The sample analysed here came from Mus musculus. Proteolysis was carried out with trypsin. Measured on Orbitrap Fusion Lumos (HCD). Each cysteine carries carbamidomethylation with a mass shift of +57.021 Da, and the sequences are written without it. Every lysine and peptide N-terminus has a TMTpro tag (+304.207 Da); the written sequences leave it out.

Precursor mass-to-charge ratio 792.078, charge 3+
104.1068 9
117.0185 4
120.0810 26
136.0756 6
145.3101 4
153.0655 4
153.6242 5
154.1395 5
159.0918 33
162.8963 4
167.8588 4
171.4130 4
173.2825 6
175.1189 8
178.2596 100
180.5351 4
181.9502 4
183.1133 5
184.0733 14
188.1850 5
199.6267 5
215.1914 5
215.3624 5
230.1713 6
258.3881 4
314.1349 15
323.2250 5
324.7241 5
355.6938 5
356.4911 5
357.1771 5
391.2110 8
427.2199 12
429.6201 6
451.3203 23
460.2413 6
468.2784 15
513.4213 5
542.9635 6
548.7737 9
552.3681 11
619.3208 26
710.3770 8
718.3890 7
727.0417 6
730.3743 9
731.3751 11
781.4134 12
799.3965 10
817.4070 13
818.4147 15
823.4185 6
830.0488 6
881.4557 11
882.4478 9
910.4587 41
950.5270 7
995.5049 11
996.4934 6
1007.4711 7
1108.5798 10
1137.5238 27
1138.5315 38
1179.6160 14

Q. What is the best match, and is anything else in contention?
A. YNQAEWVALNYVPFAER (0.99)

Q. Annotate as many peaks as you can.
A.
120.08	imm F
136.08	imm Y
159.09	imm W
175.12	y1
468.28	b1
619.32	y5
710.38	b3
718.39	y6
781.41	b4
881.46	y7
910.46	b5
995.50	y8
1108.58	y9
1179.62	y10

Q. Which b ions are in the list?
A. b1, b3, b4 and b5.

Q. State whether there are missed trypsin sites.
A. There are none.